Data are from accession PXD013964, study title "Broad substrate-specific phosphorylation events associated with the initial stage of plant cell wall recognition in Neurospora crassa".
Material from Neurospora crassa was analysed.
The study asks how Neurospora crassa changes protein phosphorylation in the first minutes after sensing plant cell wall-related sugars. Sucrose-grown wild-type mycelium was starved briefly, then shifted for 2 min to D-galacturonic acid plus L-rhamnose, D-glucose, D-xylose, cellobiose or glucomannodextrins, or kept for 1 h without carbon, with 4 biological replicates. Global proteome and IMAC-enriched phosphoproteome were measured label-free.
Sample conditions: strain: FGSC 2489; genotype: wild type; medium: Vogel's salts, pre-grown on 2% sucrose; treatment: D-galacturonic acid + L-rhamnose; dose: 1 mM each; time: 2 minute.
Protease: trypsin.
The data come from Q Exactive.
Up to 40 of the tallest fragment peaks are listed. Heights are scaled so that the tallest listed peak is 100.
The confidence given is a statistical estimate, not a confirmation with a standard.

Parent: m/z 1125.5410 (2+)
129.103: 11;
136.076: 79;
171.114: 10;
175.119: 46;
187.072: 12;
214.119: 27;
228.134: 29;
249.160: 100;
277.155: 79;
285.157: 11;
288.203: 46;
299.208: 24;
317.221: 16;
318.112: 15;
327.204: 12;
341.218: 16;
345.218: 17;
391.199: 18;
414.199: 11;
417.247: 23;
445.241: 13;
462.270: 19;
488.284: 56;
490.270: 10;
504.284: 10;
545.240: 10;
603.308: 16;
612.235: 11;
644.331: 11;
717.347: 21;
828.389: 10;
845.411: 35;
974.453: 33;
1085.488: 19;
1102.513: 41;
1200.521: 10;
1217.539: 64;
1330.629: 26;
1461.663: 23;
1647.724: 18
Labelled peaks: 175.119 y1+, 288.203 y2+, 417.247 y3+, 488.284 y4+, 603.308 y5+, 717.347 y6+, 845.411 y7+, 974.453 y8+, 1102.513 y9+, 1217.539 y10+, 1330.629 y11+, 1461.663 y12+, 1647.724 y14+, 277.155 b2+, 490.270 b5+, 828.389 y7-NH3+, 1085.488 y9-NH3+, 1200.521 y10-NH3+, 249.160 a2+, 462.270 a5+, 171.114 int(GL), 187.072 int(GE), 214.119 int(VGG), 228.134 int(GGL), 285.157 int(GGLG), 318.112 int(GEM), 327.204 int(VGGL), 136.076 Y immonium
Proposed peptide: LYVGGLGEMIDQEQNDAEIR
Conf.: secure
Mods: none
Formula: C95H152N26O35S
Calculated monoisotopic mass: 2249.0634 Da
Bonds covered: 15 of 19
Precursor neutral mass: 2249.067 Da
Order not fixed by the main ion series: L1-Y2, V3-G5, G7-E8